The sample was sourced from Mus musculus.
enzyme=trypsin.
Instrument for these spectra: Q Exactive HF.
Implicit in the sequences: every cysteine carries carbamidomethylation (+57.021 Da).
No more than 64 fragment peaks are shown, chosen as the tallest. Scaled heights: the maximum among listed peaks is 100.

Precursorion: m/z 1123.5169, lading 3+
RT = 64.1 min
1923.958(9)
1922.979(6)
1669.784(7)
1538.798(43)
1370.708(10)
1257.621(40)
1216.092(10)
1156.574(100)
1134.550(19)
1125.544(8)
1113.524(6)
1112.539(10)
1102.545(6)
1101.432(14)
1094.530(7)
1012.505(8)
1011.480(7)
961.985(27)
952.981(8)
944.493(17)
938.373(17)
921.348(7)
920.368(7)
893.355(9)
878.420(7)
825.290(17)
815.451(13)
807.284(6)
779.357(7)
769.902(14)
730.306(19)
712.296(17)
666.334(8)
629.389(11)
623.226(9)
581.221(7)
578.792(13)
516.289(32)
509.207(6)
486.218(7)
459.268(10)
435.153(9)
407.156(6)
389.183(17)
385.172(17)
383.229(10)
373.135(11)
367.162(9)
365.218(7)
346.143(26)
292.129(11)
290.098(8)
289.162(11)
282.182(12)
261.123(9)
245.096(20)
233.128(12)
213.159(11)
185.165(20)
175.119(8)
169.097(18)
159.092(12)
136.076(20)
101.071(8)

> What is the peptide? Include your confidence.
{"SDSYQEDIYPM[+15.9949]TPGTEPALTPDEWLGGINR": 0.99}

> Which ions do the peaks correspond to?
1156.574 (y10), 1538.798 (y14), 1257.621 (y11), 516.289 (y5), 961.985 (y18 2+), 346.143 (internal-PM[+15.9949]T), 136.076 (Y immonium), 245.096 (internal-PM[+15.9949]), 1134.550 (y21 2+), 169.097 (internal-PA), 385.172 (internal-PGTE), 938.373 (b8), 825.290 (b7), 944.493 (y8), 769.902 (y14 2+), 1101.432 (b9), 578.792 (y10 2+), 815.451 (y7), 159.092 (W immonium), 233.128 (internal-YP-CO), 282.182 (internal-PAL), 373.135 (internal-QED), 289.162 (y2), 292.129 (internal-YQ), 383.229 (internal-PALT), 1216.092 (y22 2+), 1370.708 (y12), 459.268 (y4), 261.123 (internal-YP), 435.153 (b4-H2O), 290.098 (b3), 952.981 (y18-H2O 2+), 175.119 (y1), 101.071 (Q immonium), 1125.544 (y21-H2O 2+), 1012.505 (y19 2+), 920.368 (b8-H2O), 921.348 (b8-NH3), 486.218 (internal-QEDI), 581.221 (b5), 509.207 (internal-YPM[+15.9949]T), 807.284 (b7-H2O)